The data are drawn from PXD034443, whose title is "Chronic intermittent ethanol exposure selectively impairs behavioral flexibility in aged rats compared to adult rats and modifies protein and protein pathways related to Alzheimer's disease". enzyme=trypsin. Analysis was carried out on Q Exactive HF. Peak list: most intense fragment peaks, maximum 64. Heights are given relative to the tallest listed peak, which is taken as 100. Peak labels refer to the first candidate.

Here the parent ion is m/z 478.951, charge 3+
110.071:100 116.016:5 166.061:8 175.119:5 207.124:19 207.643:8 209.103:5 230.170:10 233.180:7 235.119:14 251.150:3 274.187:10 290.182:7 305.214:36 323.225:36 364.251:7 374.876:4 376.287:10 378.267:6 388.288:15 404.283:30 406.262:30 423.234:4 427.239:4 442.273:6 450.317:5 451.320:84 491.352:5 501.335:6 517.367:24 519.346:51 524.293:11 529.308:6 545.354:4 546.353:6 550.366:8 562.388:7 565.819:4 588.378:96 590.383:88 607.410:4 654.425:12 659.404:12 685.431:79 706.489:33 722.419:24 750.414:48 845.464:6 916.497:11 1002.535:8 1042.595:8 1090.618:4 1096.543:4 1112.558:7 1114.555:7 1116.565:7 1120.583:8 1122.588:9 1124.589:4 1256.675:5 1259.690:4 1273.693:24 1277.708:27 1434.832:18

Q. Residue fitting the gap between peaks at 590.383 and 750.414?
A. The step is 160.031; cysteine (C) with carbamidomethylation has residue mass 160.031 and matches it.

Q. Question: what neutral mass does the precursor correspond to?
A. The m/z less the proton mass (1.00728), all multiplied by 3, is 1433.831 Da.

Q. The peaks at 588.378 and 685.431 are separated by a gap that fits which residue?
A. The gap is 97.053, which matches proline (P), residue mass 97.053.

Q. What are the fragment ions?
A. {"y1 +K(+304.21)": 451.320, "y2 +H": 588.378, "y3 +P": 685.431, "y4 +C(+57.02)": 845.464, "y4^2+": 423.234, "y5 +A": 916.497, "b1 +(+304.21)-T": 406.262, "b2 +I": 519.346, "b3 +A": 590.383, "b4 +C(+57.02)": 750.414, "b2-H2O": 501.335, "a1": 378.267, "a2": 491.352, "a3": 562.388, "a4": 722.419, "prec": 1434.832, "internal-PH-CO": 207.124, "internal-PH": 235.119, "H immonium": 110.071, "cleaved tag": 305.214}

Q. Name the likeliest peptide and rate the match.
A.
1. (+304.21)-TIAC(+57.02)PHK(+304.21) (prob. 99%)